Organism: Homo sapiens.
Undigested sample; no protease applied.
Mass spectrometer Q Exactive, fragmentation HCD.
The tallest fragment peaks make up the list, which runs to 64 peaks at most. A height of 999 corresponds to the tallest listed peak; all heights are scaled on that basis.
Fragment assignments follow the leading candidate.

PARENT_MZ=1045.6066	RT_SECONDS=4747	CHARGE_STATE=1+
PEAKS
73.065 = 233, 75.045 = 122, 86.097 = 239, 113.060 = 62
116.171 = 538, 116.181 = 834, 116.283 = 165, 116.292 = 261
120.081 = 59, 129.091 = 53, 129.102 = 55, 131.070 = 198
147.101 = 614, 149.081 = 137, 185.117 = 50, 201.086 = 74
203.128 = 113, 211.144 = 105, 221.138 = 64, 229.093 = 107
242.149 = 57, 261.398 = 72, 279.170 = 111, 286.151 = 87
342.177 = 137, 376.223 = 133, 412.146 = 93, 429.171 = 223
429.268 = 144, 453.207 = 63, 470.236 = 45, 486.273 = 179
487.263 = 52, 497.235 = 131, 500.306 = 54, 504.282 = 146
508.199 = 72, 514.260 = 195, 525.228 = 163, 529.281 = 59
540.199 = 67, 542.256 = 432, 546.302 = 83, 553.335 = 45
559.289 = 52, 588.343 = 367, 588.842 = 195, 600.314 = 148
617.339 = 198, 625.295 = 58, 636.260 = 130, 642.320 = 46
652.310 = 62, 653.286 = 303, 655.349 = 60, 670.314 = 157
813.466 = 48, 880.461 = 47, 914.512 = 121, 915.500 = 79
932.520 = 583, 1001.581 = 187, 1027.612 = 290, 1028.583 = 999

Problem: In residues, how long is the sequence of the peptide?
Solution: 9 residues long.

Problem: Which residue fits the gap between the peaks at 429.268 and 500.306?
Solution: The gap amounts to 71.038; the matching residue is alanine (A) at residue mass 71.037.

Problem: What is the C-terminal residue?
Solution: Residue: leucine or isoleucine (L/I).

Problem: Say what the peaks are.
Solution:
* 86.097 = imm. L/I
* 120.081 = imm. F
* 286.151 = b2
* 429.268 = y4
* 500.306 = y5
* 529.281 = b4-NH3
* 546.302 = b4
* 600.314 = b5-NH3
* 617.339 = b5
* 813.466 = b7
* 914.512 = b8
* 1028.583 = precursor-NH3

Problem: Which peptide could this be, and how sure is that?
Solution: REFIAPVTL
Conf.: 99%
Probable co-eluting peptide: AENNIQPIF, charge 1, m/z 1045.53; its peaks: b2 201.086, y2 279.170, y3 376.223, b4 429.171, y4 504.282, b5 542.256, b6 670.314